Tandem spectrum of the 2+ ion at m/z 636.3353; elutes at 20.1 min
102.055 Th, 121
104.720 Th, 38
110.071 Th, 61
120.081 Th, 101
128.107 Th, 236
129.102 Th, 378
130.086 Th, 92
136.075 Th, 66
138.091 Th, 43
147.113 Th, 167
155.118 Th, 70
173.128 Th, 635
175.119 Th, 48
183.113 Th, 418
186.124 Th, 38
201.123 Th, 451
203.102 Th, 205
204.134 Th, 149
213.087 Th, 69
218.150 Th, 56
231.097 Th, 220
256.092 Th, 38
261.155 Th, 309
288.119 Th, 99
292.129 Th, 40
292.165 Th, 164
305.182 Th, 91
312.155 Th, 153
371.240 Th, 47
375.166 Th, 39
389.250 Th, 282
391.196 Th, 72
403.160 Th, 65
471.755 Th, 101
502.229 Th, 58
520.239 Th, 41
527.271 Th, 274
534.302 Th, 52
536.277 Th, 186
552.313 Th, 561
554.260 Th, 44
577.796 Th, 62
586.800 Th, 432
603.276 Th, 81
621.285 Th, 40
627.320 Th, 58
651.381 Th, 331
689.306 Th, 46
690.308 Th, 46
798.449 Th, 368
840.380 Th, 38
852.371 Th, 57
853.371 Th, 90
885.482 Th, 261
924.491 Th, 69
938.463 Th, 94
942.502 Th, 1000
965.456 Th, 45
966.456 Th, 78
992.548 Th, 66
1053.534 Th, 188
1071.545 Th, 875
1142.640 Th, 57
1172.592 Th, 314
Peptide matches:
- VTEGSFVYKGGK, probability 99%
Mods: none
Chemical formula: C58H90N14O18
Error: +0.2 ppm
Share of listed intensity explained: 85%
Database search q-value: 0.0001
From protein: Rab GDP dissociation inhibitor beta (GDI2, P50395)
Neutral mass: 1270.656 Da
Labelled peaks:
102.055 → immonium E
120.081 → immonium F
129.102 → y1-H2O
130.086 → y1-NH3
136.075 → immonium Y
147.113 → y1
173.128 → a2
183.113 → b2-H2O
186.124 → y2-H2O
201.123 → b2
203.102 → int TE-CO
204.134 → y2
213.087 → int TE-H2O
231.097 → int TE
261.155 → y3
288.119 → int TEG
292.129 → int GSF
292.165 → int YK
312.155 → b3-H2O
371.240 → y4-H2O
389.250 → y4
391.196 → int GSFV
471.755 → y9(2+)
527.271 → y10-H2O(2+)
536.277 → y10(2+)
552.313 → y5
577.796 → y11-H2O(2+)
586.800 → y11(2+)
603.276 → b6-H2O
621.285 → b6
651.381 → y6
798.449 → y7
885.482 → y8
924.491 → y9-H2O
942.502 → y9
1053.534 → y10-H2O
1071.545 → y10
1172.592 → y11

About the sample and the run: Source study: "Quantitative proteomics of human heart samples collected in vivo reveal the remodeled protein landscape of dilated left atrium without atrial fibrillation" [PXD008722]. The sample was prepared from Homo sapiens. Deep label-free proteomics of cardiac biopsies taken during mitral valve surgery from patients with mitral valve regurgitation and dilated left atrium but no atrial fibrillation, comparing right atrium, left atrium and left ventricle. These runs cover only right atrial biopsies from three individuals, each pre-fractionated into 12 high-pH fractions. Sample conditions: material: right atrium biopsy; clinical group: mitral valve regurgitation; fraction: 12. Digestion: trypsin. MS/MS on Q Exactive, fragmentation by HCD.